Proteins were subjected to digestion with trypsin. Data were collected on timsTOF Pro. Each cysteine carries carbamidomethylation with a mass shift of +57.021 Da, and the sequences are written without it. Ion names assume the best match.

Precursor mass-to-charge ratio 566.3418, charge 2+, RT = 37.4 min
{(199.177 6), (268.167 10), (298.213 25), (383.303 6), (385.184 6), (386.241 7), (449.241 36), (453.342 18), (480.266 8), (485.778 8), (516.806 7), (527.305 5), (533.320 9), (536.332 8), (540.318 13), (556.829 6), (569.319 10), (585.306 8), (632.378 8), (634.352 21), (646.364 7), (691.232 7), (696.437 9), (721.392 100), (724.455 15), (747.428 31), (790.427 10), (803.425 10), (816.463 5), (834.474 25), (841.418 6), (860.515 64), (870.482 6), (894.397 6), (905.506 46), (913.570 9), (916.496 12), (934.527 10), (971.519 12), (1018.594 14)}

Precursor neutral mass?
The calculation (m/z − 1.00728) × 2 returns 1130.669 Da.

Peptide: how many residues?
11 amino acid residues.

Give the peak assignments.
449.241 [y(4)] | 634.352 [y(6) +GK] | 721.392 [y(7) +S] | 834.474 [y(8) +I] | 905.506 [y(9) +A] | 1018.594 [y(10) +L] | 298.213 [b(3) +ILA] | 816.463 [y(8)-18] | 268.167 [int(PGL)] | 386.241 [int(ISGK)]

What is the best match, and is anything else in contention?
{"ILAISGKPGLY": 0.99}

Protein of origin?
Uncharacterized protein (BKM63_13585, A0A1J7CJ06), residues 6 to 16; the same sequence is also encoded elsewhere (other genes: 1).

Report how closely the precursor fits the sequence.
Theory gives m/z 566.3422; the error is then -0.8 ppm.